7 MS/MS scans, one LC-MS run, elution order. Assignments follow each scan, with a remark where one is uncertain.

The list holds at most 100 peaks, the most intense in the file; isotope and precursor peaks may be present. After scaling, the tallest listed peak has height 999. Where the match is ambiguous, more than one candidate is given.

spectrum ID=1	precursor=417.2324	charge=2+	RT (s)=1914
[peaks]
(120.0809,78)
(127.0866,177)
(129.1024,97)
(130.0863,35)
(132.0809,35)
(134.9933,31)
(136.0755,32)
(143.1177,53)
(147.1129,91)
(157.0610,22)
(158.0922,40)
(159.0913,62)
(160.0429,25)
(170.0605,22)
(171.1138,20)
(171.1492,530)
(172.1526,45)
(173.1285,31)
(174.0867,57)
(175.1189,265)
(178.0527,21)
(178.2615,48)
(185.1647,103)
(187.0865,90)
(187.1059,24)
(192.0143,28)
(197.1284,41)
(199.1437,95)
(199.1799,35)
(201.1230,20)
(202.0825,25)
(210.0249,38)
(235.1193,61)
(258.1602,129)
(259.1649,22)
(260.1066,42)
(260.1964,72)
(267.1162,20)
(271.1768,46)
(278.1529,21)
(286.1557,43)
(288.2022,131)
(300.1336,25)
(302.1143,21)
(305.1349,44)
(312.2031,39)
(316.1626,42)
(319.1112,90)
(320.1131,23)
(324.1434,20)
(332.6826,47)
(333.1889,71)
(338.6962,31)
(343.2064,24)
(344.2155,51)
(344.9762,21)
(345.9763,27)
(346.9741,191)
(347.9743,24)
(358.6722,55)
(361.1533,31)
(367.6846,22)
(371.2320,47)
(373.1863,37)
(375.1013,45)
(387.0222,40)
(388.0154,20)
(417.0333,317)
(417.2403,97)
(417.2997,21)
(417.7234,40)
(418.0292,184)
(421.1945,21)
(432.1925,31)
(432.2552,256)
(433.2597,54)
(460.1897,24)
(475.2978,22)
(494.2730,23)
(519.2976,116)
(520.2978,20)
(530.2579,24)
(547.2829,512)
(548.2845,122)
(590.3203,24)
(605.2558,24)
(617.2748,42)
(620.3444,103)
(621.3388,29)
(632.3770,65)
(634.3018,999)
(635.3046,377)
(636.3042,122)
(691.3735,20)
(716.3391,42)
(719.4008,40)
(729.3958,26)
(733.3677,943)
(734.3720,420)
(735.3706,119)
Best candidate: NSLMQLK (highly likely, 90%)
Theoretical neutral mass: 832.4477 Da
Error: +3.1 ppm
Bonds covered: 5 of 6
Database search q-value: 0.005
Measured neutral mass: 832.450 Da
Annotation:
147.1129,y1
260.1964,y2
519.2976,y4
632.3770,y5
719.4008,y6
202.0825,b2
129.1024,y1-H2O
130.0863,y1-NH3
371.2320,y3-NH3
174.0867,a2
520.2978,y4 13C

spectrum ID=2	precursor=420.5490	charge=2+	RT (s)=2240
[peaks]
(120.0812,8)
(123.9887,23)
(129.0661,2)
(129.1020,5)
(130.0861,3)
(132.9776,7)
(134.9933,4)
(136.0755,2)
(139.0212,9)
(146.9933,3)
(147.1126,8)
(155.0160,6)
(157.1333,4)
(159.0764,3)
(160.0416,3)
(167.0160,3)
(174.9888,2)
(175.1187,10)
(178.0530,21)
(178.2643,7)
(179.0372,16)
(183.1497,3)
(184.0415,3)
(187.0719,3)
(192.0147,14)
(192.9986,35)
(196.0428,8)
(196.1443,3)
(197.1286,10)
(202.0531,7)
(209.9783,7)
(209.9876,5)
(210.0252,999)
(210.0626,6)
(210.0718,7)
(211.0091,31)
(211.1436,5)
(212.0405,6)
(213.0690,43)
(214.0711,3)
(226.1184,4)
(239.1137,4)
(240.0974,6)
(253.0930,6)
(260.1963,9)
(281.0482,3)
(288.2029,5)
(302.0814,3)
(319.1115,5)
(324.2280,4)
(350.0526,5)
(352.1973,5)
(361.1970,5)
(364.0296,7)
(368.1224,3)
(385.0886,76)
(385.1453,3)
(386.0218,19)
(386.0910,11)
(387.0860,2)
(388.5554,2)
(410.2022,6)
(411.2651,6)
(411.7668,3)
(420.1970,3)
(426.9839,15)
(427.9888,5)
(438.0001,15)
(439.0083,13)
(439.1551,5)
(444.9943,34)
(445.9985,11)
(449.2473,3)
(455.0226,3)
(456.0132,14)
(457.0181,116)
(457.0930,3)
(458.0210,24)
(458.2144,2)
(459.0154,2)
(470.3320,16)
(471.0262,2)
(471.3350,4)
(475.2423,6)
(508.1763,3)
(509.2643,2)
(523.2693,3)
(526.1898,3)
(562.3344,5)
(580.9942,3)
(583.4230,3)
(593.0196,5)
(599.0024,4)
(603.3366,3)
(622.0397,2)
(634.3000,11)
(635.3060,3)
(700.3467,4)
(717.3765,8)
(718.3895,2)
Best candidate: no confident match
Measured neutral mass: 839.083 Da

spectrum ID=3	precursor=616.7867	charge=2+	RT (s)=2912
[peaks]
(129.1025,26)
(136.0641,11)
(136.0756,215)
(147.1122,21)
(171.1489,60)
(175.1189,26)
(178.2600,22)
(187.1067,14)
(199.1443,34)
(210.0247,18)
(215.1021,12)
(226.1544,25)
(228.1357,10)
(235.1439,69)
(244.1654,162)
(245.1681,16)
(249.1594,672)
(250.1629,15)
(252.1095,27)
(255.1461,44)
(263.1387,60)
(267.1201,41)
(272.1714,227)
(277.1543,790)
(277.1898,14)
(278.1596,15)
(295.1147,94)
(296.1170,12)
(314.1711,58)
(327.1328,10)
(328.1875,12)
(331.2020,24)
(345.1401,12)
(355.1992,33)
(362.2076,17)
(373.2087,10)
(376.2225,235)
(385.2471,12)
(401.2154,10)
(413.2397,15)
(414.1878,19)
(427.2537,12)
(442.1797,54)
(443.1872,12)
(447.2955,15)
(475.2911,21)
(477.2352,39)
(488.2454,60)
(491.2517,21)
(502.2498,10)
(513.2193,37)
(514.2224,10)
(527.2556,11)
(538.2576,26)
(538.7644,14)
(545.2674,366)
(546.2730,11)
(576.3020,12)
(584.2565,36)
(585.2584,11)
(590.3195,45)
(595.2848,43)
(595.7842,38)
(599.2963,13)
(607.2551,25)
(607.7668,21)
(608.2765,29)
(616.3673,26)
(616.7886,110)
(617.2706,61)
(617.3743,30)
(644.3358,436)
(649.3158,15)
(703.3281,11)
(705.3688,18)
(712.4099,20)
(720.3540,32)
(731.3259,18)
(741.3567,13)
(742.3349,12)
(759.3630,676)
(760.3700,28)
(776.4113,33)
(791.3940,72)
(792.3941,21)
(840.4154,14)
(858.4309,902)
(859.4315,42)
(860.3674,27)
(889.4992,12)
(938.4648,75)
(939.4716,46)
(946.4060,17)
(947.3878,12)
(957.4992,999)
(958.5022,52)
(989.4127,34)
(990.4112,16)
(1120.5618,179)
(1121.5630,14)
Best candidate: none found
Measured neutral mass: 1231.559 Da
Part of the spectrum fits: IYVVDVGSEPR/2 at m/z 617.33, with y1 175.1189, y2 272.1714, b2 277.1543, b3 376.2225, y3 401.2154, b4 475.2911, y4 488.2454, y5 545.2674, b5 590.3195, y6 644.3358, y7 759.3630, y8 858.4309, y9 957.4992, y10 1120.5618

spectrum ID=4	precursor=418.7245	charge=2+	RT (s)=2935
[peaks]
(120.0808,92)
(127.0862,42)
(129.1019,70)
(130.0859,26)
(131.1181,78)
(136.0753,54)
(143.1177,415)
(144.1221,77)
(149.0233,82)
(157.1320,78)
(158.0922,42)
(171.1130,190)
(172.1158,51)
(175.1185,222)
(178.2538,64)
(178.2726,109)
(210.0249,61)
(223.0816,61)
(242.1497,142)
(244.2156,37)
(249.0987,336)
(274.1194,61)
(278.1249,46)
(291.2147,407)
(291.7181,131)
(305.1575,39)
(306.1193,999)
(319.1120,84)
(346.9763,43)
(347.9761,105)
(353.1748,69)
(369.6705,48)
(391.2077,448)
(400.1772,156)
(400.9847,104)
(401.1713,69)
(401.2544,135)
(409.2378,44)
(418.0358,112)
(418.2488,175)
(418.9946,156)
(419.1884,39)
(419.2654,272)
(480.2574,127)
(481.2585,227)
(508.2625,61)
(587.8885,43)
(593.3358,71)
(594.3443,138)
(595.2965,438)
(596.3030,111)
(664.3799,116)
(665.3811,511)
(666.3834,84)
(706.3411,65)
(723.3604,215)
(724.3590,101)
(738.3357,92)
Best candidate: IGAC[Carbamidomethyl]FLR (about even, 45%)
Measured neutral mass: 835.434 Da
Annotation:
175.1185,y1
595.2965,y4
723.3604,y6
171.1130,b2
242.1497,b3
158.0922,y1-NH3
706.3411,y6-NH3
143.1177,a2
120.0808,imm F
144.1221,a2 13C
172.1158,b2 13C
596.3030,y4 13C
724.3590,y6 13C

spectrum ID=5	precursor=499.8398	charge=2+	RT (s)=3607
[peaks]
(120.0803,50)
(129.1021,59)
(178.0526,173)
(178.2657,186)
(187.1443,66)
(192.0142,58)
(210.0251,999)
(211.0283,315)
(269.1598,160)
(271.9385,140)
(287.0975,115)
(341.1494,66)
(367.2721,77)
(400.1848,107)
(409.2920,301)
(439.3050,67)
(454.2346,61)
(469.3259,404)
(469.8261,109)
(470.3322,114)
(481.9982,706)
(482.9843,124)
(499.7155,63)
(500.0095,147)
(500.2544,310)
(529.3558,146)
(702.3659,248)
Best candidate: not identified
Measured neutral mass: 997.665 Da

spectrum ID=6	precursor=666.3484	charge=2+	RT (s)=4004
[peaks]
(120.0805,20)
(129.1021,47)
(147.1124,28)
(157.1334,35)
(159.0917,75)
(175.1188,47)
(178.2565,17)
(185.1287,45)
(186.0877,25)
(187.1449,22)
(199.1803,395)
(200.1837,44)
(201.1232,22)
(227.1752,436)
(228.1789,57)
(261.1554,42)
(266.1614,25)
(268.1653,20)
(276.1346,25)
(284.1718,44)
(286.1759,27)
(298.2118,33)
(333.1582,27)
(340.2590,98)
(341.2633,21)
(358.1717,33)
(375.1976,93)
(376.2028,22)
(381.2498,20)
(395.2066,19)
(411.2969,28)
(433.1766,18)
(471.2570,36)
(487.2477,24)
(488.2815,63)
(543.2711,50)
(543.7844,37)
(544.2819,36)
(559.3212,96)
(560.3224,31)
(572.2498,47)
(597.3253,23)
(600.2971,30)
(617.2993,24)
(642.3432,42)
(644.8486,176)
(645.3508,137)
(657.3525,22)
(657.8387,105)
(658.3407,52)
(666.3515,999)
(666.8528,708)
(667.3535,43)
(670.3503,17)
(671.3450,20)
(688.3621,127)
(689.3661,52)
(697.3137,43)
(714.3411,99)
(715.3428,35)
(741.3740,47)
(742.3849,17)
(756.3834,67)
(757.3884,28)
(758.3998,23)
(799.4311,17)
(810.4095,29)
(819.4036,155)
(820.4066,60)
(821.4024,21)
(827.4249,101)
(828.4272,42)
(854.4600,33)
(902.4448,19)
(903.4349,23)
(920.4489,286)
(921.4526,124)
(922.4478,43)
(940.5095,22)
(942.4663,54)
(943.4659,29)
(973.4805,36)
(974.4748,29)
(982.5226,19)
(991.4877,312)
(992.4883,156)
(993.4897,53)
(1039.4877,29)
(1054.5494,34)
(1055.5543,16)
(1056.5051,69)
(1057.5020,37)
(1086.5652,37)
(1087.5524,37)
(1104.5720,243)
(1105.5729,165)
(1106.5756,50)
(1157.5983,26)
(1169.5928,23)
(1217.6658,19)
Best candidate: unknown
Measured neutral mass: 1330.682 Da
Part of the spectrum fits: LLLATMEALNGGK/2 at m/z 665.87, with y1 147.1124, b2 227.1752, y3 261.1554, b3 340.2590, y4 375.1976, b4 411.2969, y5 488.2815, y6 559.3212, y7 688.3621, y8 819.4036, y9 920.4489, y10 991.4877, y11 1104.5720

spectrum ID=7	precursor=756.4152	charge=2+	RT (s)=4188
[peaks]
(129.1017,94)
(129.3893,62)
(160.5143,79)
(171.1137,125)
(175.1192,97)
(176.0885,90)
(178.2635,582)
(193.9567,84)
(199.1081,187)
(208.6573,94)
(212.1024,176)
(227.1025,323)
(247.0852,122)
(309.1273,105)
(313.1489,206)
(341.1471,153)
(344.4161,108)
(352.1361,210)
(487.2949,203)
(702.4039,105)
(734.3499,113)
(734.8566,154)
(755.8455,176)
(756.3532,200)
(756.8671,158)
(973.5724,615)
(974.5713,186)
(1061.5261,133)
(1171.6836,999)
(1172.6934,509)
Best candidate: GGPEPTPLVQTFLR (more likely than not, 70%)
Measured neutral mass: 1510.816 Da
Annotation:
175.1192,y1
973.5724,y8
487.2949,y8++
1171.6836,y10
212.1024,b3
341.1471,b4
313.1489,a4
171.1137,int(PT-CO)
199.1081,int(PT)
227.1025,int(PE)
974.5713,y8 13C
1172.6934,y10 13C

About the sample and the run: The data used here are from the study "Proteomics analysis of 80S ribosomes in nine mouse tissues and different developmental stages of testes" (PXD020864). The sample under study is from Mus musculus. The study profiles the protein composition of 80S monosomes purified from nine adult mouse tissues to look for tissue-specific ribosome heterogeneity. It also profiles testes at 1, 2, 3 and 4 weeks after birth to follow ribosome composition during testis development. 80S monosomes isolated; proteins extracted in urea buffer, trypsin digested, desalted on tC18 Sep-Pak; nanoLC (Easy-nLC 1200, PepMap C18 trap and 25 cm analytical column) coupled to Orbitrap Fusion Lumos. The sample: material: liver; time: adult; extract: 80S ribosome (monosome) proteins. Protein cleavage by trypsin. The instrument in this experiment was Orbitrap Fusion Lumos; ions were fragmented by HCD.